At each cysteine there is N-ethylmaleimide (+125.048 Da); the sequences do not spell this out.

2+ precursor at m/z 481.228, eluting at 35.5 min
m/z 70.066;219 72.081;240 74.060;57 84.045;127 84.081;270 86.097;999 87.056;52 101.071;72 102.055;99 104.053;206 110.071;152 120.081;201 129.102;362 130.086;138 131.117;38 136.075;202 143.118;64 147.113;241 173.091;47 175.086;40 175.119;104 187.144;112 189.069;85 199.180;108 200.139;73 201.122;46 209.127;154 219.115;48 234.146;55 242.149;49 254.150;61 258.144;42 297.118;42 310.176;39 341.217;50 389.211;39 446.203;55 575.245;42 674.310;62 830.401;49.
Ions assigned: Imm-V = 72.08 | Imm-E-H2O = 84.05 | Imm-K-NH3 = 84.08 | Imm-E = 102.06 | Imm-M = 104.05 | y1-H2O+ = 129.10 | y1-NH3+ = 130.09 | y1+ = 147.11 | b2+ = 189.07 | y2-H2O+ = 200.14 | y2-NH3+ = 201.12 | y3+ = 446.20 | y4+ = 575.25 | y5+ = 674.31 | y7+ = 830.40
Interpretation: MGVVECAK (prob. 99%)
Elemental formula: C40H68N10O13S2
Monoisotopic mass: 960.4409 Da
Intensity explained: 41%
Bonds covered: 6 of 7
Protein match: Proliferation-associated protein 2G4 (Pa2g4, Q6AYD3)
Residues whose order the peaks leave open: C6-A7

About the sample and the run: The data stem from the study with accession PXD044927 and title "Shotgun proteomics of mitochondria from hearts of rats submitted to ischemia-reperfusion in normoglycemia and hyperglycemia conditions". Organism of origin: Rattus norvegicus. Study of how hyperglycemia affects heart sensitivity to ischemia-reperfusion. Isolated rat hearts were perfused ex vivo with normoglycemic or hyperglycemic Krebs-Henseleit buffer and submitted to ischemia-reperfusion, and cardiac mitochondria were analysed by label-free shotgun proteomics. Recorded for this sample: material: cardiac mitochondria; treatment: ex vivo ischemia-reperfusion; medium: hyperglycemic Krebs-Henseleit buffer. The protease here was trypsin. Measurements were performed with Q Exactive HF as the instrument.